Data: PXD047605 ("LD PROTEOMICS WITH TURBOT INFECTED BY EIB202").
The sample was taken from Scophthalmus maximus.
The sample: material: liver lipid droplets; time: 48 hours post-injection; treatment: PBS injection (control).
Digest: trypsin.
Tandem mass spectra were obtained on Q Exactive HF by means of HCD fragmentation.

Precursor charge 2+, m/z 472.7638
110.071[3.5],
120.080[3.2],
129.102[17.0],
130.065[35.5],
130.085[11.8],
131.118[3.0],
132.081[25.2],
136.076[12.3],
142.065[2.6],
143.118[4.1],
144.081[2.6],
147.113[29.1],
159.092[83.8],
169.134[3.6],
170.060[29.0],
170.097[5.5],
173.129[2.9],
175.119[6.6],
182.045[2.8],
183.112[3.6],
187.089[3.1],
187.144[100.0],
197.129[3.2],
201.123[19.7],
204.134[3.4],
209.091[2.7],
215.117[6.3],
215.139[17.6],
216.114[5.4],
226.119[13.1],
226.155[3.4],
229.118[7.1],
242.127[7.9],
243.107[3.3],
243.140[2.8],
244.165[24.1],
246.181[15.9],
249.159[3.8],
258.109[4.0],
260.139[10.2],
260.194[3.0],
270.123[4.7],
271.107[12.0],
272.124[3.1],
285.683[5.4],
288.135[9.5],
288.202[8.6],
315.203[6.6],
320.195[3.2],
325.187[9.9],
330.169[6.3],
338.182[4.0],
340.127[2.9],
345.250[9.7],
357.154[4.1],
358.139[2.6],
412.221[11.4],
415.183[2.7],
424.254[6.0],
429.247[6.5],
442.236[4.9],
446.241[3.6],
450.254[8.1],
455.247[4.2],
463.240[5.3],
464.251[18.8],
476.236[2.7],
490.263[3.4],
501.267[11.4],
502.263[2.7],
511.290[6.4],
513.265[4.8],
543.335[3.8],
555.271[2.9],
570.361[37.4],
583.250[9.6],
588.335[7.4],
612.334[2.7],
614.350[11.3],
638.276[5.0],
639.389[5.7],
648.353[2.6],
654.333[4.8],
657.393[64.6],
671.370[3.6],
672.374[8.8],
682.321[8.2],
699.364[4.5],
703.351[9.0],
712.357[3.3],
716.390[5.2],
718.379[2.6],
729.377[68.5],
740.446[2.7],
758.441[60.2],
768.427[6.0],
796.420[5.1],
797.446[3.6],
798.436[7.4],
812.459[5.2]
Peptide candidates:
1. WTSPQVVK, high
Modifications: none
Monoisotopic mass: 943.5127 Da
Precursor error: +0.3 ppm
Bond coverage: 6 of 7
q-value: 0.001
Order not fixed by the main ion series: P4-Q5
Assignments: y(1) 147.113, y(2) 246.181, y(3) 345.250, y(5) 570.361, y(5)(2+) 285.683, y(6) 657.393, y(7) 758.441, b(2) 288.135, y(1)-H2O 129.102, y(1)-NH3 130.085, y(6)-H2O(2+) 320.195, b(2)-H2O 270.123, b(3)-H2O 357.154, b(5)-NH3 583.250, b(6)-NH3 682.321, a(2) 260.139, p-NH3(2+) 464.251, internal PQV 325.187, internal SPQV 412.221, internal PQVV 424.254, imm. W 159.092